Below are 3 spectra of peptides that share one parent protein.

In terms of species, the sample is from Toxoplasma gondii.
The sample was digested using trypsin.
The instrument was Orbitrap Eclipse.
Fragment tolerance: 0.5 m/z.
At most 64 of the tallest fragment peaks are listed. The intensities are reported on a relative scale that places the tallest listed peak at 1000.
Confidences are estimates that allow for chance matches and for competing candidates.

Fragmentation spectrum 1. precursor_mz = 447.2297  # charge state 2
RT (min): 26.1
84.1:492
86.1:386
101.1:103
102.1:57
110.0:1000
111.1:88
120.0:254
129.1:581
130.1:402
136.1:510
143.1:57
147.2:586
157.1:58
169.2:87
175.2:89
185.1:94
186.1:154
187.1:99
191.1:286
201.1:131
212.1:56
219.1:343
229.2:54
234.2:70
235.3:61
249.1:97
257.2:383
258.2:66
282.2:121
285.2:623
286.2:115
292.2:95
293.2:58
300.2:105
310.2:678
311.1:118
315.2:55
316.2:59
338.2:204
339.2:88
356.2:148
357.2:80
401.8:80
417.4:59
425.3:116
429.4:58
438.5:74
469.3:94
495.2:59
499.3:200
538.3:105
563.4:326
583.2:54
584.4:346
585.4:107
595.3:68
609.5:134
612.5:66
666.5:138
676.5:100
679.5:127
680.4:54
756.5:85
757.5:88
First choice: HFALDYK (confidence 99%)
Labelled peaks:
84.1:492 <?>
86.1:386 <immonium L/I>
101.1:103 <?>
102.1:57 <?>
110.0:1000 <?>
111.1:88 <?>
120.0:254 <immonium F>
129.1:581 <y1-H2O+>
130.1:402 <?>
136.1:510 <immonium Y>
143.1:57 <?>
147.2:586 <y1+>
157.1:58 <?>
169.2:87 <?>
175.2:89 <?>
185.1:94 <?>
186.1:154 <?>
187.1:99 <?>
191.1:286 <?>
201.1:131 <?>
212.1:56 <?>
219.1:343 <?>
229.2:54 <?>
234.2:70 <?>
235.3:61 <?>
249.1:97 <?>
257.2:383 <a2+>
258.2:66 <?>
282.2:121 <?>
285.2:623 <b2+>
286.2:115 <?>
292.2:95 <y2-H2O+>
293.2:58 <?>
300.2:105 <?>
310.2:678 <y2+>
311.1:118 <?>
315.2:55 <?>
316.2:59 <?>
338.2:204 <b3-H2O+>
339.2:88 <?>
356.2:148 <b3+>
357.2:80 <?>
401.8:80 <?>
417.4:59 <?>
425.3:116 <y3+>
429.4:58 <?>
438.5:74 <parent-H2O++>
469.3:94 <b4+>
495.2:59 <?>
499.3:200 <?>
538.3:105 <y4+>
563.4:326 <?>
583.2:54 <?>
584.4:346 <b5+>
585.4:107 <b5+ iso1>
595.3:68 <?>
609.5:134 <y5+>
612.5:66 <?>
666.5:138 <?>
676.5:100 <?>
679.5:127 <?>
680.4:54 <?>
756.5:85 <y6+>
757.5:88 <?>

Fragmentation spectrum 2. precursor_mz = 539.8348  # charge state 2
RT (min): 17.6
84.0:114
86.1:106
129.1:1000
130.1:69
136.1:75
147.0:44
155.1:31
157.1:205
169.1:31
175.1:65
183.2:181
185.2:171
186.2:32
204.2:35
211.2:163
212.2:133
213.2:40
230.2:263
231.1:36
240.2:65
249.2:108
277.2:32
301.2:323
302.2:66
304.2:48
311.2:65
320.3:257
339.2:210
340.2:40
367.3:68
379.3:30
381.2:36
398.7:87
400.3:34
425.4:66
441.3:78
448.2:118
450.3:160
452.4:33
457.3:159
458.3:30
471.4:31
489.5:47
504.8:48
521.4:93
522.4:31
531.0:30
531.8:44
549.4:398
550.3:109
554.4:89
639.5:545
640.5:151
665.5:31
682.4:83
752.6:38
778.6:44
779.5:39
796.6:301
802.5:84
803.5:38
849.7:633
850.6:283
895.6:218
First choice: TKPLPAAVPGK (confidence 99%)
Labelled peaks:
84.0:114 <?>
86.1:106 <immonium L/I>
129.1:1000 <y1-H2O+>
130.1:69 <?>
136.1:75 <?>
147.0:44 <y1+>
155.1:31 <?>
157.1:205 <?>
169.1:31 <?>
175.1:65 <?>
183.2:181 <?>
185.2:171 <?>
186.2:32 <?>
204.2:35 <y2+>
211.2:163 <?>
212.2:133 <?>
213.2:40 <?>
230.2:263 <b2+>
231.1:36 <?>
240.2:65 <?>
249.2:108 <?>
277.2:32 <?>
301.2:323 <y3+>
302.2:66 <?>
304.2:48 <?>
311.2:65 <?>
320.3:257 <y7++>
339.2:210 <?>
340.2:40 <?>
367.3:68 <?>
379.3:30 <?>
381.2:36 <?>
398.7:87 <?>
400.3:34 <y4+>
425.4:66 <y9++>
441.3:78 <?>
448.2:118 <?>
450.3:160 <?>
452.4:33 <?>
457.3:159 <?>
458.3:30 <?>
471.4:31 <y5+>
489.5:47 <y10++>
504.8:48 <?>
521.4:93 <?>
522.4:31 <?>
531.0:30 <parent-H2O++>
531.8:44 <?>
549.4:398 <?>
550.3:109 <?>
554.4:89 <?>
639.5:545 <y7+>
640.5:151 <y7+ iso1>
665.5:31 <?>
682.4:83 <?>
752.6:38 <y8+>
778.6:44 <b8+>
779.5:39 <?>
796.6:301 <?>
802.5:84 <?>
803.5:38 <?>
849.7:633 <y9+>
850.6:283 <y9+ iso1>
895.6:218 <?>

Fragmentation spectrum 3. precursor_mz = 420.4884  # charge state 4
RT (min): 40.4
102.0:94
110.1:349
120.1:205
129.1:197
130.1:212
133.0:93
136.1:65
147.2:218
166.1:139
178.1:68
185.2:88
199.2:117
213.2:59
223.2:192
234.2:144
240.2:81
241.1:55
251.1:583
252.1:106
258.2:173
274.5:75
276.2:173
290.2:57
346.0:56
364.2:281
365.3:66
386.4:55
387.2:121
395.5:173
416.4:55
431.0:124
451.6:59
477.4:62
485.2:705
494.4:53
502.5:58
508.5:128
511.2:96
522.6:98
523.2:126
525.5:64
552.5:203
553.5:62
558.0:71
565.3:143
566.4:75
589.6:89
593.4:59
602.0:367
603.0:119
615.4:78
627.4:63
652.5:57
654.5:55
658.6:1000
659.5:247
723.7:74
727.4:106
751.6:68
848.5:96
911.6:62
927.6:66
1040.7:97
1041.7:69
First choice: LLHLVVRPSVC[Carbamidomethyl]EEK (confidence 99%)
Labelled peaks:
102.0:94 <?>
110.1:349 <immonium H>
120.1:205 <?>
129.1:197 <y1-H2O+>
130.1:212 <y1-NH3+>
133.0:93 <?>
136.1:65 <?>
147.2:218 <y1+>
166.1:139 <?>
178.1:68 <?>
185.2:88 <?>
199.2:117 <a2+>
213.2:59 <?>
223.2:192 <?>
234.2:144 <?>
240.2:81 <?>
241.1:55 <?>
251.1:583 <?>
252.1:106 <?>
258.2:173 <y2-H2O+>
274.5:75 <?>
276.2:173 <y2+>
290.2:57 <?>
346.0:56 <?>
364.2:281 <b3+>
365.3:66 <b3+ iso1>
386.4:55 <?>
387.2:121 <y3-H2O+>
395.5:173 <?>
416.4:55 <?>
431.0:124 <?>
451.6:59 <?>
477.4:62 <b4+>
485.2:705 <y12+++>
494.4:53 <?>
502.5:58 <?>
508.5:128 <b9++>
511.2:96 <?>
522.6:98 <?>
523.2:126 <?>
525.5:64 <?>
552.5:203 <y9++>
553.5:62 <?>
558.0:71 <b10++>
565.3:143 <y4+>
566.4:75 <?>
589.6:89 <?>
593.4:59 <?>
602.0:367 <y10++>
603.0:119 <?>
615.4:78 <?>
627.4:63 <?>
652.5:57 <?>
654.5:55 <?>
658.6:1000 <y11++>
659.5:247 <?>
723.7:74 <?>
727.4:106 <?>
751.6:68 <?>
848.5:96 <y7+>
911.6:62 <b8-NH3+>
927.6:66 <?>
1040.7:97 <?>
1041.7:69 <?>

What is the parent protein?
Transmembrane protein (TGME49_312150, A0A125YW17).

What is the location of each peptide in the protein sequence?
HFALDYK (305-311), LLHLVVRPSVCEEK (365-378), TKPLPAAVPGK (478-488).

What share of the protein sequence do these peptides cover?
Coverage: 32 of 567 residues, 6%.